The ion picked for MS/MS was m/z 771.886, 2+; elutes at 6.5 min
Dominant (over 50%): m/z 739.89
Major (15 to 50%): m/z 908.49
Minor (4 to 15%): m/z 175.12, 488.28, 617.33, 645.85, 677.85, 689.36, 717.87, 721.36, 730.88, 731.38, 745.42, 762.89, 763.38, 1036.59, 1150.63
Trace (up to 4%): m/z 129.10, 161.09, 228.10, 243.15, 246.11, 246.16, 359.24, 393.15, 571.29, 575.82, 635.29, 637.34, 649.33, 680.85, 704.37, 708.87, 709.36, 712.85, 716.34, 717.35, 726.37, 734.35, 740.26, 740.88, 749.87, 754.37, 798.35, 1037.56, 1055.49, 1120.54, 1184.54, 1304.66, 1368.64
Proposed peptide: TSGM[+15.9949]NKYKEEIAR
Conf.: 99%
PTMs: oxidation on M4
Formula: C64H107N19O23S
Monoisotopic mass: 1541.7508 Da
Bonds covered: 12 of 12
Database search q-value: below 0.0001
Protein: Malate dehydrogenase (Oxaloacetate-decarboxylating) (DEACI_2825, A0A8S0XCG2)
Order taken from the database: none
Marked peaks: y1 = 175.12, y2 = 246.16, y3 = 359.24, y4 = 488.28, y5 = 617.33, y6 = 745.42, y7 = 908.49, y8 = 1036.59, y9 = 1150.63, y9^2 = 575.82, y10^2 = 649.33, y11^2 = 677.85, y12^2 = 721.36, b3 = 246.11, b4 = 393.15, b6 = 635.29, b7 = 798.35, b9 = 1055.49, b10 = 1184.54, b12 = 1368.64, y11-CH4SO^2 = 645.85, y12-CH4SO^2 = 689.36, y12-NH3^2 = 712.85, b3-H2O = 228.10, b6-CH4SO = 571.29, b7-CH4SO = 734.35, b10-CH4SO = 1120.54, b12-CH4SO = 1304.66, a2 = 161.09, p-CH4SO^2 = 739.89, p-H2O^2 = 762.89, p-NH3^2 = 763.38, int. NK = 243.15

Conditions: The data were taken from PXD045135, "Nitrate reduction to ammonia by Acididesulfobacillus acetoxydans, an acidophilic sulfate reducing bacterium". Origin (species): Acididesulfobacillus acetoxydans. The sample: strain: DSM 29876; material: cells; medium: anoxic basal medium with glycerol and yeast extract; time: mid-exponential phase; treatment: nitrate as electron acceptor (20 mM nitrate). Digestion: trypsin. The instrument in this experiment was Orbitrap Exploris 480; ions were fragmented by HCD.